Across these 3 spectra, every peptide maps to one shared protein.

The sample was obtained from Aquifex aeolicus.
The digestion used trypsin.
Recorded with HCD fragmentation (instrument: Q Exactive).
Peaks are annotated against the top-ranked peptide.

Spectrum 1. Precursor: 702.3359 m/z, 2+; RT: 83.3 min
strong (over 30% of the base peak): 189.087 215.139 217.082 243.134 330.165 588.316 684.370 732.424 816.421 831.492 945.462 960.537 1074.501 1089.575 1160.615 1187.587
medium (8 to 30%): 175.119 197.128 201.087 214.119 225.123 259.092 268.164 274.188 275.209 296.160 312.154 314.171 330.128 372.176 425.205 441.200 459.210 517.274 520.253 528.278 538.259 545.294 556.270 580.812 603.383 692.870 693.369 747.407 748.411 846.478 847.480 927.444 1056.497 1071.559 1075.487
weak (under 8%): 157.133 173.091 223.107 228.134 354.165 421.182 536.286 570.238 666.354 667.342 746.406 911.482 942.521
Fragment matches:
| m/z | ion |
|---|---|
| 175.119 | y(1) +R |
| 274.188 | y(2) +V |
| 517.274 | y(4) +NE |
| 588.316 | y(5) +A |
| 816.421 | y(7) +ID |
| 945.462 | y(8) +E |
| 1074.501 | y(9) +E |
| 1187.587 | y(10) +L |
| 217.082 | b(2) +SE |
| 330.165 | b(3) +L |
| 459.210 | b(4) +E |
| 927.444 | y(8)-H2O |
| 1056.497 | y(9)-H2O |
| 312.154 | b(3)-H2O |
| 441.200 | b(4)-H2O |
| 570.238 | b(5)-H2O |
| 189.087 | a(2) |
| 354.165 | int(ELE-H2O) |
| 372.176 | int(ELE) |
Suggested sequence: SELEEIDANEVR (0.99)

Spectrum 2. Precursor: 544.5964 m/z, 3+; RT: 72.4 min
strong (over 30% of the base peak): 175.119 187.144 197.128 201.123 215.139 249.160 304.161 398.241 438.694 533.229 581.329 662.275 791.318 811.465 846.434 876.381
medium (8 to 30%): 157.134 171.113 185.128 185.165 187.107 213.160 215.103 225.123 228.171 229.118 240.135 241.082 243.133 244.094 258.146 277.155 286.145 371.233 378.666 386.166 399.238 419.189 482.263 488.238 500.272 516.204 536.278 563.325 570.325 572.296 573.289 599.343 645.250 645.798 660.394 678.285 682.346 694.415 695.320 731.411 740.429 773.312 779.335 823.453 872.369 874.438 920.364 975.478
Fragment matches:
| m/z | ion |
|---|---|
| 175.119 | y(1) +R |
| 304.161 | y(2) +E |
| 419.189 | y(3) +D |
| 533.229 | y(4) +N |
| 662.275 | y(5) +E |
| 791.318 | y(6) +E |
| 920.364 | y(7) +E |
| 645.798 | y(10)(2+) +KEL |
| 695.320 | y(11)(2+) +V |
| 243.133 | b(2) +EI |
| 599.343 | b(5) +VKE |
| 516.204 | y(4)-NH3 |
| 645.250 | y(5)-NH3 |
| 773.312 | y(6)-H2O |
| 225.123 | b(2)-H2O |
| 581.329 | b(5)-H2O |
| 694.415 | b(6)-H2O |
| 823.453 | b(7)-H2O |
| 215.139 | a(2) |
| 371.233 | int(KEL) |
| 500.272 | int(KELE) |
Suggested sequence: EIVKELEEENDER (0.99)

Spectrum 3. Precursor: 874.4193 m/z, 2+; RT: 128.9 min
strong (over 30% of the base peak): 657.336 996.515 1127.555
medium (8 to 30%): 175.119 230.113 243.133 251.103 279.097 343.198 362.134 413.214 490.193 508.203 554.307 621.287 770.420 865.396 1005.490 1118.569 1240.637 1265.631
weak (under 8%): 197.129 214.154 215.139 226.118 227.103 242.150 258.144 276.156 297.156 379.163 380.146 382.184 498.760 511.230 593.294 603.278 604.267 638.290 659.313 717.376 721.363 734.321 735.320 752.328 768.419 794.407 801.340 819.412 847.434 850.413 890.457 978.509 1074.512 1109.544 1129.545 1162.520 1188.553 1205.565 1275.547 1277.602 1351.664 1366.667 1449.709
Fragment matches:
| m/z | ion |
|---|---|
| 276.156 | y(2) +EK |
| 413.214 | y(3) +H |
| 657.336 | y(5) +PF |
| 770.420 | y(6) +I |
| 996.515 | y(8) +PE |
| 498.760 | y(8)(2+) |
| 1127.555 | y(9) +M |
| 1240.637 | y(10) +L |
| 279.097 | b(2) +DY |
| 380.146 | b(3) +T |
| 508.203 | b(4) +Q |
| 621.287 | b(5) +L |
| 752.328 | b(6) +M |
| 1188.553 | b(10) |
| 258.144 | y(2)-H2O |
| 978.509 | y(8)-H2O |
| 1109.544 | y(9)-H2O |
| 1351.664 | y(11)-NH3 |
| 362.134 | b(3)-H2O |
| 490.193 | b(4)-H2O |
| 603.278 | b(5)-H2O |
| 604.267 | b(5)-NH3 |
| 734.321 | b(6)-H2O |
| 251.103 | a(2) |
| 593.294 | a(5) |
| 214.154 | int(QL-CO) |
| 215.139 | int(EI-CO) |
| 227.103 | int(PE) |
| 230.113 | int(TQ) |
| 242.150 | int(QL) |
| 243.133 | int(EI) |
| 343.198 | int(TQL) |
| 511.230 | int(PFHE) |
| 721.363 | int(PEIPFH) |
Suggested sequence: DYTQLMPEIPFHEK (0.99)

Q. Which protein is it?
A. mannose-1-phosphate guanylyltransferase (xanB, O66852).

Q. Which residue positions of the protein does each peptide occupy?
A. SELEEIDANEVR (66-77), DYTQLMPEIPFHEK (208-221), EIVKELEEENDER (331-343).

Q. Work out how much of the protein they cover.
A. In residues: 39 of 453, or 9%.